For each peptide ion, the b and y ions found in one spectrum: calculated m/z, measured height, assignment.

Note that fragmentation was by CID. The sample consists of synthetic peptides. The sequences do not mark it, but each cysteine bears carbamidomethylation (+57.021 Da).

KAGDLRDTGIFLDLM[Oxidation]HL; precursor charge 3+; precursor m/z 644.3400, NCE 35
• (901.9589,1.000) = y16(2+)
• (780.4161,0.900) = y13(2+)
• (831.9296,0.867) = b15(2+)
• (900.4591,0.550) = b16(2+)
• (701.8699,0.433) = b13(2+)
• (866.4404,0.433) = y15(2+)
• (587.8144,0.383) = b11(2+)
• (529.2803,0.333) = y4
• (269.1608,0.250) = y2
• (514.2802,0.233) = b10(2+)
• (757.3913,0.217) = y6
• (758.4119,0.217) = b14(2+)
• (904.4597,0.217) = y7
• (372.1878,0.200) = b4
• (379.1993,0.117) = y6(2+)
• (1027.5531,0.100) = b10
• (416.1962,0.083) = y3
• (857.4476,0.067) = b8
• (1175.6129,0.067) = y10
• (485.2718,0.050) = b5
• (723.8741,0.050) = y12(2+)
• (837.9296,0.050) = y14(2+)
• (452.7335,0.033) = y7(2+)
• (914.4690,0.033) = b9
• (429.2274,0.017) = b8(2+)
• (457.7382,0.017) = b9(2+)
• (509.2755,0.017) = y8(2+)
• (537.7863,0.017) = y9(2+)
• (756.3999,0.017) = b7

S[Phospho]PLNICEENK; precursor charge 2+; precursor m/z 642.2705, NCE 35
• (906.3986,1.000) = y7
• (792.3557,0.350) = y6
• (510.2449,0.280) = y8(2+)
• (679.2715,0.260) = y5
• (378.1425,0.230) = b3
• (519.2409,0.230) = y4
• (605.2695,0.230) = b5
• (492.1854,0.220) = b4
• (558.7713,0.220) = y9(2+)
• (396.6815,0.210) = y6(2+)
• (261.1557,0.140) = y2
• (390.1983,0.140) = y3
• (453.7029,0.110) = y7(2+)
• (1137.4282,0.080) = b9
• (765.3001,0.060) = b6
• (1023.3853,0.060) = b8
• (894.3427,0.050) = b7
• (1019.4826,0.040) = y8
• (340.1394,0.030) = y5(2+)
• (1116.5354,0.020) = y9

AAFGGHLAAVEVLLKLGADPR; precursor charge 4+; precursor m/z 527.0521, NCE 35
• (655.3956,1.000) = y12(2+)
• (491.8058,0.240) = y9(2+)
• (605.8613,0.190) = y11(2+)
• (272.1717,0.130) = y2
• (512.7642,0.070) = b11(2+)
• (562.2984,0.070) = b12(2+)
• (541.2518,0.050) = b6
• (618.8404,0.050) = b13(2+)
• (435.2638,0.040) = y8(2+)
• (678.7213,0.040) = y20(3+)
• (690.9141,0.040) = y13(2+)
• (448.2429,0.030) = b10(2+)
• (515.2573,0.030) = y5
• (587.0123,0.030) = y17(3+)
• (675.3824,0.030) = b14(2+)
• (398.7086,0.020) = b9(2+)
• (493.2890,0.020) = b15(3+)
• (612.0122,0.020) = b19(3+)
• (628.3413,0.020) = y6
• (726.4327,0.020) = y14(2+)
• (739.4299,0.020) = b15(2+)
• (796.4100,0.020) = b9
• (378.7218,0.010) = y7(2+)
• (437.2661,0.010) = y12(3+)
• (654.3358,0.010) = b7
• (725.3729,0.010) = b8
• (895.4785,0.010) = b10
• (1024.5210,0.010) = b11

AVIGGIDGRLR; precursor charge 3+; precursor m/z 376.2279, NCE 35
• (478.7854,1.000) = y9(2+)
• (422.2434,0.250) = y8(2+)
• (171.1128,0.090) = b2
• (393.7327,0.040) = y7(2+)
• (284.1969,0.030) = b3
• (341.2183,0.010) = b4